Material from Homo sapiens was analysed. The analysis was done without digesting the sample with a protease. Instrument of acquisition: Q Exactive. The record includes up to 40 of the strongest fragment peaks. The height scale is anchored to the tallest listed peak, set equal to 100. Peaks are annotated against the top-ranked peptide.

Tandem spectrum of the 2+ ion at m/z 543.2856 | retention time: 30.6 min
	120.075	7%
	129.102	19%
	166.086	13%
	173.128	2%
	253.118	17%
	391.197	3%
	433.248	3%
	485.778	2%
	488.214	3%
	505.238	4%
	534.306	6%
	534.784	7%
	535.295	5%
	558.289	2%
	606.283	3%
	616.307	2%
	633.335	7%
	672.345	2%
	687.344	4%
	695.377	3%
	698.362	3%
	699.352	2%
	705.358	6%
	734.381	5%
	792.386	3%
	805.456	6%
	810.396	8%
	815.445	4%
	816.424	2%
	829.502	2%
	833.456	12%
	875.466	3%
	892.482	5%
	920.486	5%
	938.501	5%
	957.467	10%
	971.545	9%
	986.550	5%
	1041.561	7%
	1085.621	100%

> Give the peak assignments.
y1+ +F = 166.086 | y2+ +S = 253.118 | y6+ = 695.377 | y7+ +D = 810.396 | y8+ +F = 957.467 | b3+ +KFD = 391.197 | b4+ +N = 505.238 | b5+ +K = 633.335 | b6+ +T = 734.381 | b7+ +V = 833.456 | b8+ +S = 920.486 | y7-H2O+ = 792.386 | b4-NH3+ = 488.214 | b5-NH3+ = 616.307 | b7-H2O+ = 815.445 | b7-NH3+ = 816.424 | a7+ = 805.456 | a8+ = 892.482

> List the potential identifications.
KFDNKTVSF
Confidence: 99%
Not ruled out: none close

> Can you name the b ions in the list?
b3, b4, b5, b6, b7 and b8.